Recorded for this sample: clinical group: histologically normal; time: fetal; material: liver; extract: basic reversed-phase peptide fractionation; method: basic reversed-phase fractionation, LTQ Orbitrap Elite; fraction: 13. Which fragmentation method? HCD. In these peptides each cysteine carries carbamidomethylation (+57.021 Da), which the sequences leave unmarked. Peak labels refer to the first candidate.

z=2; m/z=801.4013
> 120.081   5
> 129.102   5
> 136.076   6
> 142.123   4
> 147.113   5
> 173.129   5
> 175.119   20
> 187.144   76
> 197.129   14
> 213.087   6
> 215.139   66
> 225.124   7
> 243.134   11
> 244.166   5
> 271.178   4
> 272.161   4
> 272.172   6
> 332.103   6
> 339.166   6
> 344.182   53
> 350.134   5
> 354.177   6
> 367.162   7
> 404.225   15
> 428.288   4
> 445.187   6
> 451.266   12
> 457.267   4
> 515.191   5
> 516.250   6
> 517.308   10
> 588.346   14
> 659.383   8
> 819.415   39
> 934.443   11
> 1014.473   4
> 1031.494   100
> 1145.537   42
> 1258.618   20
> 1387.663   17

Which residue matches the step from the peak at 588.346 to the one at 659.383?
The spacing comes out at 71.037. That corresponds to alanine (A), residue mass 71.037.

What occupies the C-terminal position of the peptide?
That is arginine (R).

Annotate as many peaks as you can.
1031.494 y_9; 187.144 a_2; 215.139 b_2; 344.182 b_3; 1145.537 y_10; 819.415 y_7; 1258.618 y_11; 175.119 y_1; 1387.663 y_12; 404.225 y_3; 197.129 b_2-18; 588.346 y_5; 934.443 y_8; 243.134 internal IE; 517.308 y_4; 659.383 y_6; 225.124 internal IE-18; 516.250 y_9^2; 213.087 internal PD; 515.191 internal PDCAA; 457.267 b_4

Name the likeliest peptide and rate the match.
TIEINPDCAAITQR (very high, 99%)

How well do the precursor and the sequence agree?
Referenced to the computed m/z of 801.4012, the error is +0.1 ppm.

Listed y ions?
y1, y3, y4, y5, y6, y7, y8, y9, y10, y11 and y12.

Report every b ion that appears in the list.
b2, b3 and b4.